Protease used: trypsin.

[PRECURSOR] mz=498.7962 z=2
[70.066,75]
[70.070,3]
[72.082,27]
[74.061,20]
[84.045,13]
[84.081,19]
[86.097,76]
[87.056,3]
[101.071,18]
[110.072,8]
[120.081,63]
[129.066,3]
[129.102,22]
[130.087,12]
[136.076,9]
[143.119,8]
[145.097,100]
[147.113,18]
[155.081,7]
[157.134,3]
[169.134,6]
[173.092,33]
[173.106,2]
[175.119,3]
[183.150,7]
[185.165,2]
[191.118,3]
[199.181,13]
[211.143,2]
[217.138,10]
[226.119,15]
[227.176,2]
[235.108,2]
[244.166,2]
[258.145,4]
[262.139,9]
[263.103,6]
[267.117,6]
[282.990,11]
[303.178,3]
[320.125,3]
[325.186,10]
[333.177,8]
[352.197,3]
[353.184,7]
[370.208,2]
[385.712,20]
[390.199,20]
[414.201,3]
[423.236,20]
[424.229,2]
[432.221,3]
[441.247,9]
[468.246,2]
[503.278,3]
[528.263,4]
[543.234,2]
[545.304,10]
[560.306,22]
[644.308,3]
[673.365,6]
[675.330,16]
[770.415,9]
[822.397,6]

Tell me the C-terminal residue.
R, that is, arginine.

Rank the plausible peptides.
ILPQIEQR - near certain, 99%

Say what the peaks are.
175.119: y1 +R | 303.178: y2 +Q | 432.221: y3 +E | 545.304: y4 +I | 673.365: y5 +Q | 770.415: y6 +P | 385.712: y6++ | 227.176: b2 +IL | 199.181: a2 | 468.246: internal-PQIE | 70.066: Imm-P | 84.045: Imm-E-H2O | 86.097: Imm-L/I | 101.071: Imm-Q

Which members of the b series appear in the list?
b2.

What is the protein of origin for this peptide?
Outer membrane protein (DD776_01730, A0A496JF80, Helicobacter pylori), residues 131 to 138; number of other genes with the same peptide: 31.